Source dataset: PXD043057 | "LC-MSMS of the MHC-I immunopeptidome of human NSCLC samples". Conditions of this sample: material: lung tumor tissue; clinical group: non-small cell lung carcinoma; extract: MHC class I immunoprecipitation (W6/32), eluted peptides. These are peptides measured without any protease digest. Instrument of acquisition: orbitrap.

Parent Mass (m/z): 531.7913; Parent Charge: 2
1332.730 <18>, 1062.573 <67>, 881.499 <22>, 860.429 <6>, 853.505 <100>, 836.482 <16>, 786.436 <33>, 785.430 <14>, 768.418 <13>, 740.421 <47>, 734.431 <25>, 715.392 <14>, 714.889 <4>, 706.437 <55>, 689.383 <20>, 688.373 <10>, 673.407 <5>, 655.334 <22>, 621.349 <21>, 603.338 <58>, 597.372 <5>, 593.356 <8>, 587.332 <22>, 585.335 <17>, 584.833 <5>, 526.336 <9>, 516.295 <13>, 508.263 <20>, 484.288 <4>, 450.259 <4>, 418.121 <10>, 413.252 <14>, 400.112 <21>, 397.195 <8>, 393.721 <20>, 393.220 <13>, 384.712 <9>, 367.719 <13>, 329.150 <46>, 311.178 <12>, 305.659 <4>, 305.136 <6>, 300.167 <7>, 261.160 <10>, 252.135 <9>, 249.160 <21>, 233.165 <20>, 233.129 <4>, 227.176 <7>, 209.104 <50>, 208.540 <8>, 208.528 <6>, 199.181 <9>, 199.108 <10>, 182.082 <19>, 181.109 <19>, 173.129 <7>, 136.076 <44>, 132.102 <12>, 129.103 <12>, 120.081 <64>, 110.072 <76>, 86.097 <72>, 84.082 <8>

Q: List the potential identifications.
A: HANGKILFY, secure, 99%

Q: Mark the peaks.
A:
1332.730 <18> none, 1062.573 <67> parent+, 881.499 <22> b8+, 860.429 <6> none, 853.505 <100> a8+, 836.482 <16> none, 786.436 <33> none, 785.430 <14> none, 768.418 <13> none, 740.421 <47> none, 734.431 <25> b7+, 715.392 <14> none, 714.889 <4> none, 706.437 <55> a7+, 689.383 <20> none, 688.373 <10> none, 673.407 <5> none, 655.334 <22> none, 621.349 <21> b6+, 603.338 <58> b6-H2O+, 597.372 <5> none, 593.356 <8> a6+, 587.332 <22> none, 585.335 <17> none, 584.833 <5> none, 526.336 <9> none, 516.295 <13> none, 508.263 <20> b5+, 484.288 <4> none, 450.259 <4> none, 418.121 <10> none, 413.252 <14> internal NGKI, 400.112 <21> none, 397.195 <8> none, 393.721 <20> none, 393.220 <13> none, 384.712 <9> none, 367.719 <13> b7++, 329.150 <46> y2+, 311.178 <12> b6++, 305.659 <4> none, 305.136 <6> b3-H2O+, 300.167 <7> internal NGK, 261.160 <10> internal LF, 252.135 <9> none, 249.160 <21> none, 233.165 <20> internal LF-CO, 233.129 <4> none, 227.176 <7> internal IL, 209.104 <50> b2+, 208.540 <8> none, 208.528 <6> none, 199.181 <9> internal IL-CO, 199.108 <10> none, 182.082 <19> y1+, 181.109 <19> a2+, 173.129 <7> none, 136.076 <44> immonium Y, 132.102 <12> none, 129.103 <12> none, 120.081 <64> immonium F, 110.072 <76> immonium H, 86.097 <72> immonium L/I, 84.082 <8> immonium K-NH3